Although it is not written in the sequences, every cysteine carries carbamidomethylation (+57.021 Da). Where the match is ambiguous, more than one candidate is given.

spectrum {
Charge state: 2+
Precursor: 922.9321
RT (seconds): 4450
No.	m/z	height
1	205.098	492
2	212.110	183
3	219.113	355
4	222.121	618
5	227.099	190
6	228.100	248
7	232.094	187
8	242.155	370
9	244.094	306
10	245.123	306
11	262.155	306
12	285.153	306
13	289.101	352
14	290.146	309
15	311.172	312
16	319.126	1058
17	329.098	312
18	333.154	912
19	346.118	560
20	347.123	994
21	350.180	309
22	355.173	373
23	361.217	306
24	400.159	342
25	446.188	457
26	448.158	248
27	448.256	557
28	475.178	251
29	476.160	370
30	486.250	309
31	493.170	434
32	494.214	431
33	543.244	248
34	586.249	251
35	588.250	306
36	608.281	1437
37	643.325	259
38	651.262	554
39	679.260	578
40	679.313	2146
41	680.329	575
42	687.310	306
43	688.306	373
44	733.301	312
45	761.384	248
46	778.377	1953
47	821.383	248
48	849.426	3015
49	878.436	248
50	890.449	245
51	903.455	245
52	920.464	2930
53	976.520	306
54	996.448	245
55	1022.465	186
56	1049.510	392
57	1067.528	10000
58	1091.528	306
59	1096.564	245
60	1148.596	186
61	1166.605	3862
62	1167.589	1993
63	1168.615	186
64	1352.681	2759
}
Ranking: {"FGQCWVFAAVACSVSR": "very strong"}
Mods: only the fixed ones; Formula: C82H121N23O22S2; Precursor error: -0.1 ppm; Intensity explained: 68%; Order not fixed by the main ion series: F1-G2, S15-R16
Peak identities: 205.098: b2 | 219.113: int FA | 245.123: y2-NH3 | 262.155: y2 | 333.154: b3 | 346.118: int GQC | 361.217: y3 | 446.188: int CWV | 448.256: y4 | 475.178: b4-H2O | 476.160: b4-NH3 | 608.281: y5 | 679.260: b5 | 679.313: y6 | 778.377: y7 | 849.426: y8 | 920.464: y9 | 996.448: b8 | 1049.510: y10-H2O | 1067.528: y10 | 1148.596: y11-H2O | 1166.605: y11 | 1352.681: y12

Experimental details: Derived from Oncorhynchus mykiss. Sample details: material: posterior intestinal mucosa; treatment: mock exposure (sterile tryptic soya broth); time: 3 days post exposure; extract: FASP tryptic digest. Peptides were generated by digestion with trypsin. The instrument used was TripleTOF 5600.